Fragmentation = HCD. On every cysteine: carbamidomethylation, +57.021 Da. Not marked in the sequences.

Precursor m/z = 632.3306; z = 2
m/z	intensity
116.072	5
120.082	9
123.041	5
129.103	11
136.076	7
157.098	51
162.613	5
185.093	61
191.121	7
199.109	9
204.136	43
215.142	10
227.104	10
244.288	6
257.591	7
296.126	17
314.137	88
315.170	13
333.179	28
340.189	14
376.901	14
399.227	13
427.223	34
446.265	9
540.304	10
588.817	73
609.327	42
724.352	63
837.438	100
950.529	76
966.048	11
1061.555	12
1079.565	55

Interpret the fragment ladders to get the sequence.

Neutral mass 1262.647 Da (precursor m/z 632.3306, 2+).

y ladder, read from the C-terminal end, beginning with water plus a proton (19.018):
y2 204.136: +185.118 = tentatively G + K, order unknown
y3 333.179: +129.043 = E
y4 446.265: +113.086 = L/I
y5 609.327: +163.062 = Y
y6 724.352: +115.025 = D
y7 837.438: +113.086 = L/I
y8 950.529: +113.091 = L/I
y9 1079.565: +129.036 = E
MH+ minus the last y ion: 184.09 = tentatively P + S, order unknown

The b ions, taken from the N-terminus, build up from a proton (1.007):
b2 185.093: +184.086 = tentatively P + S, order unknown
b3 314.137: +129.044 = E
b4 427.223: +113.086 = L/I
b5 540.304: +113.081 = L/I

From these steps alone: [184.086]ELLDYLE[185.118]. Read L as L or I.

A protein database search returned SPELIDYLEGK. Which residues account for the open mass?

SP accounts for the 184.086 gap (calc. 184.085).
GK accounts for the 185.118 gap (calc. 185.116).
Its calculated mass is 1262.639 Da, and the precursor gives 1262.647.

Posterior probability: 99%
Identified fragments:
ion	m/z
y1-H2O	129.103
Y immonium	136.076
a2	157.098
b2	185.093
PE-CO internal	199.109
y2	204.136
PE internal	227.104
b3-H2O	296.126
b3	314.137
y3-H2O	315.170
y3	333.179
PEL internal	340.189
a4	399.227
b4	427.223
y4	446.265
b5	540.304
y10++	588.817
y5	609.327
y6	724.352
y7	837.438
y8	950.529
y9-H2O	1061.555
y9	1079.565